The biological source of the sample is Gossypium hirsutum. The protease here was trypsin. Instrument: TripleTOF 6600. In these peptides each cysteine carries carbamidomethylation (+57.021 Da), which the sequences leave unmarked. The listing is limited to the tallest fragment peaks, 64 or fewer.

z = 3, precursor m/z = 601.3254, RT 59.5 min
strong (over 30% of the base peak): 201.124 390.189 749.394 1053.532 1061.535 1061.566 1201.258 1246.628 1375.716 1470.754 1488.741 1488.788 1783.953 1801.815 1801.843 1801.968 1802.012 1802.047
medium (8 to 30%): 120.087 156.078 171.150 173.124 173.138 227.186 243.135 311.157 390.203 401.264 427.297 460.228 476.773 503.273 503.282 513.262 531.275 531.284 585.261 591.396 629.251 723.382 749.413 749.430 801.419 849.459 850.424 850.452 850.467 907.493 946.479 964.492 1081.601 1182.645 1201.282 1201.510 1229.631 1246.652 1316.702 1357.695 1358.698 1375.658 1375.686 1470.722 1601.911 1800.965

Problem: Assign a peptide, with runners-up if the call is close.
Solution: LSILEANPNTFVLPHH 99%

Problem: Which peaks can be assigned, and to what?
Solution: y1 156.078, b2 201.124, y3 390.189, b4 427.297, y4 503.273, y9²⁺ 531.284, y6 749.413, y14²⁺ 801.419, y7 850.452, y8-H2O 946.479, y8 964.492, y9 1061.566, y11 1246.628, y12 1375.686, y13-H2O 1470.754, y13 1488.741, precursor 1801.968